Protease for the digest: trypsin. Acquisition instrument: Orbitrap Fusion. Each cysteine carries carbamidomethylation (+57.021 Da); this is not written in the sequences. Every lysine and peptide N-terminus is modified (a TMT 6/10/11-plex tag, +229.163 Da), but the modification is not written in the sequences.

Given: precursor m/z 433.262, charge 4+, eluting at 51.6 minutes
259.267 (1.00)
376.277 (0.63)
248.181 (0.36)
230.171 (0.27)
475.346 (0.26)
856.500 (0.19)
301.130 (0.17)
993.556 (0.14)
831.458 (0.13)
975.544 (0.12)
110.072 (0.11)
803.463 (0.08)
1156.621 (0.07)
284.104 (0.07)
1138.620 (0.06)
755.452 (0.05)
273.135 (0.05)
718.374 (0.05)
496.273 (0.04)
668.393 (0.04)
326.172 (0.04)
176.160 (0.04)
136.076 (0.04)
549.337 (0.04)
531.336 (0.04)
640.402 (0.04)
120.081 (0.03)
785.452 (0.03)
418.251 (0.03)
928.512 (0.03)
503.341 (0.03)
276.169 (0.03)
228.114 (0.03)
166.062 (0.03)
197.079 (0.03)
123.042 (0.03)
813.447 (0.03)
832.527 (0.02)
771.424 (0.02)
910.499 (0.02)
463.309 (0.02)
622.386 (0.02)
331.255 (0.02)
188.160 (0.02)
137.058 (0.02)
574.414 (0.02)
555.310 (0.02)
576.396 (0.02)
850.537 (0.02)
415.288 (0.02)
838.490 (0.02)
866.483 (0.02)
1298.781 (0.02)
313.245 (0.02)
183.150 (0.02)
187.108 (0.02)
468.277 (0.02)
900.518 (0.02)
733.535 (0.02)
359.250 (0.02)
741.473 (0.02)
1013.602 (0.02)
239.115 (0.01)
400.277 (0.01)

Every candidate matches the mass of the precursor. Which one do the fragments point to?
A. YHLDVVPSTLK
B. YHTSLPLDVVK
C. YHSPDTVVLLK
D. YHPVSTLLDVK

Choice B (YHTSLPLDVVK).

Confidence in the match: 0.99
Peak annotations:
ion	m/z
immonium H	110.07
immonium Y	136.08
intact tag	230.17
PLD internal	326.17
y1-NH3+	359.25
y1+	376.28
y2+	475.35
y3+	574.41
b4+	718.37
a5+	803.46
b5-H2O+	813.45
b5+	831.46
a6+	900.52
b6-H2O+	910.50
b6+	928.51
b8-H2O+	1138.62
b8+	1156.62